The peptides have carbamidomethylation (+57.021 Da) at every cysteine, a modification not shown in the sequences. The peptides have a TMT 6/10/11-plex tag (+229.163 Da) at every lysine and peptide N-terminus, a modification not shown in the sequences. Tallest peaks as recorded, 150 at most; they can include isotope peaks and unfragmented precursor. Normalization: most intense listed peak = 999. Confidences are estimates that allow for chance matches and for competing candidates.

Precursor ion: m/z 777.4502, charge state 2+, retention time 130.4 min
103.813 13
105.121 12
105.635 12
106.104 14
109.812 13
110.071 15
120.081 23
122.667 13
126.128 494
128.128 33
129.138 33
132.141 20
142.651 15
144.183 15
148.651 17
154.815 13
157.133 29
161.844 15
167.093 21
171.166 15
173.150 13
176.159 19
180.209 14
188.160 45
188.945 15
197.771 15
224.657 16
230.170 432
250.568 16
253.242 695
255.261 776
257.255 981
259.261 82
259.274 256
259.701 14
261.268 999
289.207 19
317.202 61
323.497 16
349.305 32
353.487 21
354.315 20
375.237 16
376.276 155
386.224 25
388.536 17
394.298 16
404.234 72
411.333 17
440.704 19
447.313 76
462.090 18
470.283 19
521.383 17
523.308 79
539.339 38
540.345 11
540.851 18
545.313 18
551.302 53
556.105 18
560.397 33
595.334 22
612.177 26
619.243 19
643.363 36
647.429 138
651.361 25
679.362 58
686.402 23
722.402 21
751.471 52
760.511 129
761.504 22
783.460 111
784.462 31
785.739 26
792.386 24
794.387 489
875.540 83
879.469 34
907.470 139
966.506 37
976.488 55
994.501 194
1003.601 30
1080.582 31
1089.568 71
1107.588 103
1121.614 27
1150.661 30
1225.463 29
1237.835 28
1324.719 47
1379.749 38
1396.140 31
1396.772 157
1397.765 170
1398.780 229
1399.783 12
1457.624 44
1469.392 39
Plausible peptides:
#1 SSFQDLSLAK (99%)
Modifications: only the fixed ones
Elemental formula: C64[13C]8H118N14[15N]2O21
Precursor mass error: -0.5 ppm
Explained intensity: 35%
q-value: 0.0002
Protein's organism: Mytilus galloprovincialis
Observed mass: 1552.886 Da
Order not shown by the fragments: none
Peak annotations: 120.081 [imm(F)]; 126.128 [tag reporter]; 128.128 [tag reporter]; 129.138 [tag reporter]; 230.170 [intact tag]; 289.207 [a(1)]; 317.202 [b(1)]; 376.276 [y(1)]; 386.224 [b(2)-H2O]; 404.234 [b(2)]; 447.313 [y(2)]; 523.308 [a(3)]; 551.302 [b(3)]; 560.397 [y(3)]; 647.429 [y(4)]; 679.362 [b(4)]; 760.511 [y(5)]; 794.387 [b(5)]; 875.540 [y(6)]; 907.470 [b(6)]; 966.506 [a(7)]; 976.488 [b(7)-H2O]; 994.501 [b(7)]; 1003.601 [y(7)]; 1089.568 [b(8)-H2O]; 1107.588 [b(8)]; 1150.661 [y(8)]

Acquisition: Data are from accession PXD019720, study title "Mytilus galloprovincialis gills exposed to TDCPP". Derived from Mytilus galloprovincialis. Experimental condition: run type: fraction series; material: gills; mixed conditions: control, solvent control (acetone) and TDCPP 10 µg/L at 7 and 28 days; extract: high pH reversed-phase peptide fraction; fraction: fraction 6. Protease used: trypsin. Measured on LTQ Orbitrap Elite.